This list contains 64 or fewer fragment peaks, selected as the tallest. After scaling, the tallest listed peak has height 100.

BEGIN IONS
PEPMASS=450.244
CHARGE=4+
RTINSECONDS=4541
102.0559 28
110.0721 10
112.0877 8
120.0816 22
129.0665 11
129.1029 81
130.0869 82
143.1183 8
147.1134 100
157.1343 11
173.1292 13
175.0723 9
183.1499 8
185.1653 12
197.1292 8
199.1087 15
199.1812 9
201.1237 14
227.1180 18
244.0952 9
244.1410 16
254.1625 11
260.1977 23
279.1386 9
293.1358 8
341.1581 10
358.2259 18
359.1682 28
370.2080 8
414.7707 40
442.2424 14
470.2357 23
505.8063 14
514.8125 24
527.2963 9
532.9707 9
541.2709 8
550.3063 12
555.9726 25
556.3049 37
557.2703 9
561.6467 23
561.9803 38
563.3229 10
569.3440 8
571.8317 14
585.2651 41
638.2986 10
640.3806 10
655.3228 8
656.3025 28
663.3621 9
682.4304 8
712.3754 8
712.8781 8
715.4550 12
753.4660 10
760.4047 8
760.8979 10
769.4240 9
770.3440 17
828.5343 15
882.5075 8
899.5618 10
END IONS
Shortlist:
  N(+0.98)SRPEANEALERGLLK - secure
PTMs: deamidation on N1
Formula: C75H128N24O27
Calculated mass: 1796.9381 Da
Intensity explained: 65%
Species: Homo sapiens
Precursor neutral mass: 1796.947 Da
Stretches of unproven order: S2-R3, P4-E5, E8-A9, E11-L14
Matched peaks: 147.1134 = y1 | 260.1977 = y2 | 715.4550 = y6 | 358.2259 = y6^2+ | 828.5343 = y7 | 414.7707 = y7^2+ | 514.8125 = y9^2+ | 571.8317 = y10^2+ | 561.6467 = y15^3+ | 359.1682 = b3 | 585.2651 = b5 | 293.1358 = b5^2+ | 656.3025 = b6 | 770.3440 = b7 | 129.1029 = y1-H2O | 130.0869 = y1-NH3 | 505.8063 = y9-H2O^2+ | 563.3229 = y10-NH3^2+ | 663.3621 = y12-NH3^2+ | 341.1581 = b3-H2O | 175.0723 = a2 | 557.2703 = a5 | 244.0952 = internal-NE | 244.1410 = internal-SR | 254.1625 = internal-RP | 470.2357 = internal-SRPE | 102.0559 = imm. E | 112.0877 = imm. R-NH3 | 561.9803 = y15^3+ 13C

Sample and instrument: The origin of the sample is Homo sapiens. Conditions of this sample: method: Q Exactive, LC-MS/MS. The proteins were cleaved with trypsin. Fragmentation was carried out by HCD.